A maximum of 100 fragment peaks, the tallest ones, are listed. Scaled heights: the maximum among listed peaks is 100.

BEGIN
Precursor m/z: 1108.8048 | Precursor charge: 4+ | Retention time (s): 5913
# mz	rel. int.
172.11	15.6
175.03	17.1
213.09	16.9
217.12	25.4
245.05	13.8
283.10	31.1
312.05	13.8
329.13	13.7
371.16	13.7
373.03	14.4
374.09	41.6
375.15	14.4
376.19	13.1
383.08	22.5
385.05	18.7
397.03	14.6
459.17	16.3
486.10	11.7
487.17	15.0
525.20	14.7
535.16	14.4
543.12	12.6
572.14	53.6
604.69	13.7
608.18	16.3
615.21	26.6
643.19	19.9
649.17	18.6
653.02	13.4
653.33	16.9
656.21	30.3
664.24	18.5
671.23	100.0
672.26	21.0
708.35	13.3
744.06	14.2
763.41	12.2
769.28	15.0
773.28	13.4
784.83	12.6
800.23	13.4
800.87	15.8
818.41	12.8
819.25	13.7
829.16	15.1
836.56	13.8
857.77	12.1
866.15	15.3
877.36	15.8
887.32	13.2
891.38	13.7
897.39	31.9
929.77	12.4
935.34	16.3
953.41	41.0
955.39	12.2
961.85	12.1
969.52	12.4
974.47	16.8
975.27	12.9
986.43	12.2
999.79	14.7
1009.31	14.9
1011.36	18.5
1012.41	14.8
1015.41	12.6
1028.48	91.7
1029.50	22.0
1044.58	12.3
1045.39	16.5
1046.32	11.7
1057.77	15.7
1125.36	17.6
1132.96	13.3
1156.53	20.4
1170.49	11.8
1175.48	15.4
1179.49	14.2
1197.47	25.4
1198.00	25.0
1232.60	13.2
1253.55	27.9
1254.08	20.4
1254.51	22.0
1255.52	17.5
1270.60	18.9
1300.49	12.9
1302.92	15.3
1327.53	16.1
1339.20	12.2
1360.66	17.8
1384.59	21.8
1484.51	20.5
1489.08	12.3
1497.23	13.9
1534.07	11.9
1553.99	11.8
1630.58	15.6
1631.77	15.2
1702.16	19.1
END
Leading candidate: HTDAFVPGQPFELQFLVLENEYQVFVNNKPIC(cam)QFAHR (confidence 0.99)
Modified residues: carbamidomethylation on C32
Precursor error: +0.0 ppm
Bond coverage: 15 of 36
Precursor neutral mass: 4431.190 Da
Ion assignments: 175.03: y1; 213.09: b4^2+; 312.05: y2; 383.08: y3; 572.14: b5; 671.23: b6; 672.26: b6 iso1; 818.41: y6; 935.34: b9-H2O; 953.41: b9; 1028.48: y8; 1029.50: y8 iso1; 1132.96: y18^2+ or b20-H2O^2+; 1156.53: y9; 1179.49: b11-H2O; 1254.08: y20^2+; 1270.60: y10; 1384.59: y11; 1497.23: y24^2+; 1553.99: y25^2+

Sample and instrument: The proteins were cleaved with trypsin. Which fragmentation method? HCD. Fragments were measured at unit resolution, so match them within 0.5 m/z.